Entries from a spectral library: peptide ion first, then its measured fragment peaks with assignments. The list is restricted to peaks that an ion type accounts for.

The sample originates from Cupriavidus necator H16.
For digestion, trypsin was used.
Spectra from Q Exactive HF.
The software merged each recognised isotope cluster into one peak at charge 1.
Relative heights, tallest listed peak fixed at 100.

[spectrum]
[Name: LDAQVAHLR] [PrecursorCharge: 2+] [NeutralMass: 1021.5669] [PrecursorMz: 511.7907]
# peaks
101.071|33.03 "imm(Q)"
110.072|23.23 "imm(H)"
159.076|15.26 "internal DA-CO"
175.119|55.22 "y1"
187.071|14.31 "internal DA"
200.103|47.71 "internal AQ"
201.124|53.61 "a2"
209.104|12.21 "internal AH"
229.118|98.97 "b2"
288.203|22.88 "y2"
299.172|14.31 "internal AQV"
300.155|16.69 "b3"
308.173|9.89 "internal VAH"
315.129|18.42 "internal DAQ"
408.236|6.81 "y3-NH3"
425.264|35.18 "y3"
428.213|11.32 "b4"
496.299|100.00 "y4"
595.369|79.49 "y5"
706.400|14.72 "y6-NH3"
723.430|34.52 "y6"
794.464|52.93 "y7"
892.457|9.92 "y8-NH3"
909.494|34.69 "y8"
Conf.: 99%

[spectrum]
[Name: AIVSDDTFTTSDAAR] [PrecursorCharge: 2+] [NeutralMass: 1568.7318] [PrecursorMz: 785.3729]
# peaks
120.081|6.90 "imm(F)"
157.134|100.00 "a2"
158.091|4.38 "y1-NH3"
159.112|5.93 "internal VS-CO"
175.119|20.50 "y1"
185.129|91.36 "b2"
187.108|16.16 "internal VS"
284.198|15.43 "b3"
317.194|24.48 "y3"
318.094|7.40 "internal SDD"
620.298|9.51 "y6"
721.348|13.02 "y7"
868.417|21.55 "y8"
969.462|12.24 "y9"
1084.492|8.64 "y10"
1199.515|10.24 "y11"
1286.544|41.70 "y12"
1385.608|12.29 "y13"
Conf.: 99%

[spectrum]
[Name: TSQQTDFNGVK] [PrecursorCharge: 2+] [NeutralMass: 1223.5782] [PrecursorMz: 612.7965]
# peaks
101.071|100.00 "imm(Q)"
120.081|14.55 "imm(F)"
129.102|18.47 "y1-H2O"
130.087|20.18 "y1-NH3"
147.113|30.30 "y1"
161.092|31.45 "a2"
171.077|10.71 "b2-H2O"
188.103|5.91 "internal SQ-CO"
189.087|18.60 "b2"
216.098|14.77 "internal SQ"
246.183|4.73 "y2"
257.124|7.52 "internal QQ"
299.133|7.88 "b3-H2O"
303.203|12.63 "y3"
317.147|3.41 "b3"
417.245|10.42 "y4"
564.314|17.80 "y5"
679.338|11.36 "y6"
780.386|28.93 "y7"
891.415|8.43 "y8-NH3"
908.444|11.76 "y8"
1019.476|6.60 "y9-NH3"
Conf.: 99%

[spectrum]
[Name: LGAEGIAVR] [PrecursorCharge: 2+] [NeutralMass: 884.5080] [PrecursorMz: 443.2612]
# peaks
101.071|23.18 "internal GA-CO"
102.055|13.20 "imm(E)"
129.066|19.10 "internal GA"
143.118|37.13 "a2"
157.133|98.19 "internal IA-CO"
158.093|13.45 "y1-NH3"
171.113|100.00 "b2"
173.093|10.75 "internal AE-CO"
175.120|60.74 "y1"
185.129|44.68 "internal IA"
201.087|12.05 "internal AE"
242.150|31.13 "b3"
257.160|19.12 "y2-NH3"
345.225|20.41 "y3"
458.312|10.72 "y4"
515.330|58.25 "y5"
715.410|23.60 "y7"
772.432|82.13 "y8"
Conf.: 99%